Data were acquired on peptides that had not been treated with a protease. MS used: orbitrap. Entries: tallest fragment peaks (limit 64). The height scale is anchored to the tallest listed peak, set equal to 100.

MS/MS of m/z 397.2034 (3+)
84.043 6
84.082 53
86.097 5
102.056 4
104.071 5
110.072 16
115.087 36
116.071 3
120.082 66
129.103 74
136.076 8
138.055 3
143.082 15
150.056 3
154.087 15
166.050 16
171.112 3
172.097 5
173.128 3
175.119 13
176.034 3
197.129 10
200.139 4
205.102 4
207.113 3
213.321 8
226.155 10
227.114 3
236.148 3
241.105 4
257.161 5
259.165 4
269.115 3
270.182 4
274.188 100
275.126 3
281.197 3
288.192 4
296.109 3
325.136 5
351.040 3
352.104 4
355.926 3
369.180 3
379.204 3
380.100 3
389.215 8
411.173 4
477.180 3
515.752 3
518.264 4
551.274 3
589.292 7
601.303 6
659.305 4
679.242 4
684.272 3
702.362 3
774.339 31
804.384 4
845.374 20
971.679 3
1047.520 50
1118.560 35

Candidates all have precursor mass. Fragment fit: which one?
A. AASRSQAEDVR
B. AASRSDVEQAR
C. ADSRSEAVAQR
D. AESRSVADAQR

A, that is, AASRSQAEDVR. Looking at matched b and y ions, we get 10 for A, 5 for B, 2 for C and 2 for D.

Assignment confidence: 0.99
Interpreted peaks:
mz,ion
84.043,imm(E-18)
102.056,imm(E)
115.087,a2
143.082,b2
175.119,y1
257.161,y2-17
274.188,y2
389.215,y3
515.752,y9-17^2+
518.264,y4
551.274,y10-17^2+
589.292,y5
601.303,b6
804.384,y7
1047.520,y9
1118.560,y10